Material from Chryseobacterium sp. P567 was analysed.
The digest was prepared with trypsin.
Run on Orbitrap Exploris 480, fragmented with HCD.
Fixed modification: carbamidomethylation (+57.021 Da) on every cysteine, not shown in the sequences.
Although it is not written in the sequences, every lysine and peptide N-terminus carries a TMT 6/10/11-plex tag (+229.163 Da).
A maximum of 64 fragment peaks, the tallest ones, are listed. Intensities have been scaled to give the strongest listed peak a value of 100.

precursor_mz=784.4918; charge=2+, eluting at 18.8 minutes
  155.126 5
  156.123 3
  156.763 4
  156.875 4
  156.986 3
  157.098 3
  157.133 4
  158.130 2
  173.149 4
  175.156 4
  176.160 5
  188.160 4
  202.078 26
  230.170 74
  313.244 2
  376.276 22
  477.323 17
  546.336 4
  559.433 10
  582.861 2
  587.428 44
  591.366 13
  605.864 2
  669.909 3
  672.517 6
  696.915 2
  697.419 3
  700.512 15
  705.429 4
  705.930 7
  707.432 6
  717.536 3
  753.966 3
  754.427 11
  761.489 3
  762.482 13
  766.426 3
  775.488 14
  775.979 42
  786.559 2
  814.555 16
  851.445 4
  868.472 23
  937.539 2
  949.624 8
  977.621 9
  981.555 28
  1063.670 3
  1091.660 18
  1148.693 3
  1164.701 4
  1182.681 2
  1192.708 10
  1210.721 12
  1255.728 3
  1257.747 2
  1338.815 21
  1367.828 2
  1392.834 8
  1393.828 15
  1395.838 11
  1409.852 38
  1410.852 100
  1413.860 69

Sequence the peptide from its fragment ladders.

The precursor has m/z 784.4918 and charge 2+, which gives a neutral mass of 1566.969 Da.

Stepping through the y ions from the C-terminus, beginning from water plus a proton (19.018):
y1 376.276: +357.258 = K(+229.16)
y2 477.323: +101.047 = T
y3 591.366: +114.043 = N
y4 754.427: +163.061 = Y
y5 868.472: +114.045 = N
y6 981.555: +113.083 = L/I
Remaining mass between the last y ion and MH+: 586.42 = K(+229.16) with the terminal +229.16

With a proton (1.007) as the starting point, the b ladder from the N-terminus reads:
b1 587.428: +586.421 = K(+229.16) with the terminal +229.16
b2 700.512: +113.084 = L/I
b3 814.555: +114.043 = N
b4 977.621: +163.066 = Y
b5 1091.660: +114.039 = N
b6 1192.708: +101.048 = T
Subtract the last b ion from the whole peptide (MH+, less water): 357.26 = K(+229.16)

Spectrum assigned to KINYNTK (calc. 1566.970 Da). The ladders do not distinguish L from I.

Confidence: 0.99
Labelled peaks: 230.170 -> whole tag, 587.428 -> b(1), 775.979 -> p-NH3^2, 981.555 -> y(6), 868.472 -> y(5), 376.276 -> y(1), 1091.660 -> b(5), 477.323 -> y(2), 814.555 -> b(3), 700.512 -> b(2), 775.488 -> p-H2O^2, 591.366 -> y(3), 754.427 -> y(4), 559.433 -> a(1), 1192.708 -> b(6), 977.621 -> b(4), 949.624 -> a(4), 672.517 -> a(2), 546.336 -> b(5)^2, 851.445 -> y(5)-NH3, 1063.670 -> a(5), 786.559 -> a(3)